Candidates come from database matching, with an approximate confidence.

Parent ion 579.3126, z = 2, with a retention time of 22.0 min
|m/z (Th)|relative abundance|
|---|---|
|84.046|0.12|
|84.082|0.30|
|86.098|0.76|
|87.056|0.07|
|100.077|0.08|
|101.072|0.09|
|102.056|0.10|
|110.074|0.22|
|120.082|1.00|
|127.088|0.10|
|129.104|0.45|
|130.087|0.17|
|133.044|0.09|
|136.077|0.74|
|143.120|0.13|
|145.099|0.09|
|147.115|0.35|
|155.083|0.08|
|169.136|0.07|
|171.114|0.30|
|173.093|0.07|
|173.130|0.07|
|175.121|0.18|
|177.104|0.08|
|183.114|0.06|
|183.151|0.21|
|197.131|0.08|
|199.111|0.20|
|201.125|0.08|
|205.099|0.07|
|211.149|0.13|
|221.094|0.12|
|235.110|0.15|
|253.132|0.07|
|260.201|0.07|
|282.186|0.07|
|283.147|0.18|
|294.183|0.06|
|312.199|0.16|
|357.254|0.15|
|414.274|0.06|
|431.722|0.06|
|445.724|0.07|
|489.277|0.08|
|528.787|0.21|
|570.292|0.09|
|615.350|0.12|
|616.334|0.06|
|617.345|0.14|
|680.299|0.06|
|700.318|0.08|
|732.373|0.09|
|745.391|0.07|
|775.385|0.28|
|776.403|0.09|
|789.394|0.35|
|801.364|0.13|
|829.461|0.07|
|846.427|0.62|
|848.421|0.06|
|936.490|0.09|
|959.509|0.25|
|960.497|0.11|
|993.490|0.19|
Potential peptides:
  TPLAC(cam)GSNPLK, 0.99
Modifications: carbamidomethylation on C5
Bond coverage: 8 of 10
Protein: H/ACA ribonucleoprotein complex subunit DKC1 (DKC1, O60832)
Position in protein: 70-80
Observed mass: 1156.611 Da
Ions assigned: 84.082 = imm(K-NH3), 86.098 = imm(L/I), 87.056 = imm(N), 129.104 = y1-H2O, 130.087 = y1-NH3, 133.044 = imm(C(cam)), 147.115 = y1, 171.114 = a2, 199.111 = b2, 260.201 = y2, 282.186 = int. PLA, 294.183 = b3-H2O, 312.199 = b3, 357.254 = y3, 528.787 = y10^2+, 615.350 = y6, 775.385 = y7, 801.364 = b8, 846.427 = y8, 959.509 = y9, 993.490 = b10-H2O

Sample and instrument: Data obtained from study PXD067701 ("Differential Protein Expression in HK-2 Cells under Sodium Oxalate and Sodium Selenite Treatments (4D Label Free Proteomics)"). The sample material stems from Homo sapiens. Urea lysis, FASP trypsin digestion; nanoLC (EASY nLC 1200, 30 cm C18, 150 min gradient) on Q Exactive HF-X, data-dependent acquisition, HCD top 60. The sample: strain: HK-2; material: cells; treatment: sodium oxalate. enzyme=trypsin. The peptide ions were fragmented by HCD.